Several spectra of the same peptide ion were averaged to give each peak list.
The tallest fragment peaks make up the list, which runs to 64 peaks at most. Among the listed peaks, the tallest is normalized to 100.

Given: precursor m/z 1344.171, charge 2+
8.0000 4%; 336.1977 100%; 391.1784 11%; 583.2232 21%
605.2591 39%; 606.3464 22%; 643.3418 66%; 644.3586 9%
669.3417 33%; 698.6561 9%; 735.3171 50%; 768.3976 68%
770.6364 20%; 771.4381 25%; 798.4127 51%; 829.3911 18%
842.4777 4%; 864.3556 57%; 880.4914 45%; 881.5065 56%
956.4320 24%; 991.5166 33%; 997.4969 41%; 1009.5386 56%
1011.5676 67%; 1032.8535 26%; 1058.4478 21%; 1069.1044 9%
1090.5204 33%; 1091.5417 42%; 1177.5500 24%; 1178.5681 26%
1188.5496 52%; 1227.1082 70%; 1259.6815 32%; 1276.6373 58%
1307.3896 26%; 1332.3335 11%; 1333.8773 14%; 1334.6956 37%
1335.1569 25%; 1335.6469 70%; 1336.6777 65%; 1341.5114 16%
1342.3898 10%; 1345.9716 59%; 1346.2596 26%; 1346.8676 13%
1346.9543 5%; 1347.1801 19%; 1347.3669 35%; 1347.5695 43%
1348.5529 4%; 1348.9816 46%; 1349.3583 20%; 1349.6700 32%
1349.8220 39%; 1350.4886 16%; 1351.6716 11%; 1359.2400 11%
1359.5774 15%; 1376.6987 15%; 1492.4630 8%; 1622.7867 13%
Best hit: HVVFGQVLEGMDVVSLIESQETDR
Confidence: very likely
Lower-ranked matches: -
Mods: none | Chemical formula: C116H187N31O40S | Monoisotopic mass: 2686.3272 Da | Intensity explained: 28% | Order not fixed by the main ion series: H1-V3, F4-L8, G10-V14, S19-R24
What each peak is:
b3 336.1977
precursor-NH3++ 1335.6469
y7 864.3556
b9 1009.5386
y6 735.3171
b8 880.4914
y9 13C 1091.5417
y9 1090.5204
b9-H2O 991.5166
y10 13C 1178.5681
precursor-H2O++ 1335.1569
y10 1177.5500

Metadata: The sample analysed here came from Zea mays. The experiment used CID for fragmentation.